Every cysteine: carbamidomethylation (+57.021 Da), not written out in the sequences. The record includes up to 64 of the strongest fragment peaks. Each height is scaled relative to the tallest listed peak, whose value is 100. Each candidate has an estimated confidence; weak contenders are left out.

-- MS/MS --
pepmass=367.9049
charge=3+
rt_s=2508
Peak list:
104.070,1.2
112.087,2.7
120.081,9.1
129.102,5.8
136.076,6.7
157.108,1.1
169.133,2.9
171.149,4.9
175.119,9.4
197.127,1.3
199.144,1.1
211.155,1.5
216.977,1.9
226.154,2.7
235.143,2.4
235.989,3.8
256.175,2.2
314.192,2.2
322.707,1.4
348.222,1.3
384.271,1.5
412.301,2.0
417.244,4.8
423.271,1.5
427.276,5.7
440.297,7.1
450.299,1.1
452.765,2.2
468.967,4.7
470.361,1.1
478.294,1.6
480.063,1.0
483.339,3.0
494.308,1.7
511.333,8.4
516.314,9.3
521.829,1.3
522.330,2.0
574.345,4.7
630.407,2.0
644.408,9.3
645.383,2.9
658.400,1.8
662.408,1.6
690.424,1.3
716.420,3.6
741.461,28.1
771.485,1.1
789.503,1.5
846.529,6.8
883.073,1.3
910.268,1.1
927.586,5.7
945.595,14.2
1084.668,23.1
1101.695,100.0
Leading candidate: RVLAAFLRR - 99%
PTMs: none | Elemental formula: C50H88N18O10 | Error: -0.2 ppm | Intensity explained: 60% | Backbone bonds with an ion: 7 of 8 | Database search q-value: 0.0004 | Protein: Bcl-2-like protein 12 (BCL2L12, Q9HB09) | Residues: 15-23 | Stretches of unproven order: L3-A4
Peak assignments: imm R-NH3 112.09, b2-NH3²⁺ 120.08, y1-H2O 157.11, y1 175.12, b2 256.18, y2-NH3 314.19, a4 412.30, b4-NH3 423.27, y3-NH3 427.28, b4 440.30, a5 483.34, b5-NH3 494.31, b5 511.33, y4-NH3 574.35, a6 630.41, y5-NH3 645.38, b6 658.40, y5 662.41, y6-NH3 716.42, b7 771.49, y7 846.53, b8 927.59, y8 945.60, precursor 1101.70
Likely co-fragmented peptide: VVYPKVIER (3+, m/z 368.22): b2 199.14, y3 417.24, y4 516.31, y5 644.41, y6 741.46

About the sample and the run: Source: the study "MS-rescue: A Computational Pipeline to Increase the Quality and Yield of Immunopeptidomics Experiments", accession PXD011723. Sample species: Homo sapiens. Sample preparation did not include digestion with a protease. The data come from Orbitrap Fusion Lumos.